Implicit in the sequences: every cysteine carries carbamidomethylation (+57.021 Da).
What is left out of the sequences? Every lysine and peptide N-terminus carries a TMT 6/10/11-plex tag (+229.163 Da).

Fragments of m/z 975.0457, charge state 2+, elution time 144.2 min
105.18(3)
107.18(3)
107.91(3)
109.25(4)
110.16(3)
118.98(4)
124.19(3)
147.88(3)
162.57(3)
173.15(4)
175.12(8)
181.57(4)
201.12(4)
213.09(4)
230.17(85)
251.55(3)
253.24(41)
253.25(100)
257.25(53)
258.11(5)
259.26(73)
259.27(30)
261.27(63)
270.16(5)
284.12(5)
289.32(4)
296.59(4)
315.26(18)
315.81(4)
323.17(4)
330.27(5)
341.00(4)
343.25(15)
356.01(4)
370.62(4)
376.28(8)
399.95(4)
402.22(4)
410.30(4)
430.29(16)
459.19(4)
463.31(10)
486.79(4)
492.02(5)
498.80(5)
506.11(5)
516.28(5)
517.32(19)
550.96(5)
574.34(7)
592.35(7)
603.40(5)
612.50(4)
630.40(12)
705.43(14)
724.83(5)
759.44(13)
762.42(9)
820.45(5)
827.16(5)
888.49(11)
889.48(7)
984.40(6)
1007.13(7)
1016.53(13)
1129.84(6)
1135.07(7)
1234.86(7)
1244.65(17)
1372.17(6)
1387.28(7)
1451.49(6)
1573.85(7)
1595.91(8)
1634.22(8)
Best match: ISSLEEQLDIESK (prob. 0.99)
Modifications: only the fixed ones
Chemical formula: C79[13C]8H147N17[15N]2O30
Calculated monoisotopic mass: 1948.0770 Da
Bond coverage: 12 of 12
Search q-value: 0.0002
Protein match: Myosin heavy chain (MGAL_10B062845, A0A8B6EPW8)
Species: Mytilus galloprovincialis
Order not shown by the fragments: none
Peak identities:
230.17	tag ion
517.32	b(3)
315.26	a(1)
1244.65	b(9)
430.29	b(2)
343.25	b(1)
705.43	y(4)
1016.53	b(7)
759.44	b(5)
630.40	b(4)
888.49	b(6)
463.31	y(2)
376.28	y(1)
574.34	y(3)-H2O
592.35	y(3)
820.45	y(5)

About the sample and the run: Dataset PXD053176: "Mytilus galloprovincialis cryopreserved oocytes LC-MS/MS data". The sample was taken from Mytilus galloprovincialis. Experimental condition: material: oocytes; multiplexed conditions: seawater control, DMSO 1.5 M, ethylene glycol 1.5 M, each cryoprotectant with flash freezing or monitored slow freezing; fraction: 3. The sample was digested using trypsin. Which instrument? LTQ Orbitrap Elite.